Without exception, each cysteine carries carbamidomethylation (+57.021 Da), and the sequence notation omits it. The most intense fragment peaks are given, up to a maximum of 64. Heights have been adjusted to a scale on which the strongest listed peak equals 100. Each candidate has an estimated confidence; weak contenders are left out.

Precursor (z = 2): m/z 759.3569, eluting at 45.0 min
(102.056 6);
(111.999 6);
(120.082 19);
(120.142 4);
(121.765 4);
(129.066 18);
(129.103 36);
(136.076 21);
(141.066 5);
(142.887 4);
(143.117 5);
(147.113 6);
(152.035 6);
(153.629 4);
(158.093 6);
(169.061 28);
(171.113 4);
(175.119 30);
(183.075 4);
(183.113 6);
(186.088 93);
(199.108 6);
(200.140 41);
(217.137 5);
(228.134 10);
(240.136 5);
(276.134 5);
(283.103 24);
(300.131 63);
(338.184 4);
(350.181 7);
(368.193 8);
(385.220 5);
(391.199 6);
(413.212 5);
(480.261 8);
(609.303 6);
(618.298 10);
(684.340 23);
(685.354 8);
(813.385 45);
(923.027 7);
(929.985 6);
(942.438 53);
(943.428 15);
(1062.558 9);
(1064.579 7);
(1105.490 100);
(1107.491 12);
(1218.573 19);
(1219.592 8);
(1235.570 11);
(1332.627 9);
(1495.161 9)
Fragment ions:
175.12: y1
338.18: y2
480.26: y4
684.34: y6
813.39: y7
942.44: y8
1105.49: y9
1218.57: y10
1332.63: y11
186.09: b2
300.13: b3
413.21: b4
169.06: b2-17
283.10: b3-17
158.09: a2
385.22: a4
200.14: int(NI-28)
228.13: int(NI)
276.13: int(GFA)
391.20: int(NIY)
102.06: immonium E
120.08: immonium F
136.08: immonium Y
Candidates:
1. GQNIYEEGFAAYR (almost certain, 99%)
Modifications: none | Chemical formula: C68H96N18O22 | Theoretical neutral mass: 1516.6947 Da | Precursor mass error: +3.0 ppm | Bond coverage: 9 of 12 | From protein: Pallilysin beta barrel domain-containing protein (TPE_0045, S5ZX21) | Position in protein: 197-209 | Precursor neutral mass: 1516.699 Da | Residues whose order the peaks leave open: G1-Q2, G8-F9

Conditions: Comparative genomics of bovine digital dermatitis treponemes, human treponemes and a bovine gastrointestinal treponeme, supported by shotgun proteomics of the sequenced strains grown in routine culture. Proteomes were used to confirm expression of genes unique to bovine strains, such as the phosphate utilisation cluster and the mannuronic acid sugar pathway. Conditions of this sample: organism: Treponema pedis; material: cell pellet. Cleavage enzyme: trypsin. The spectra were recorded on Q Exactive.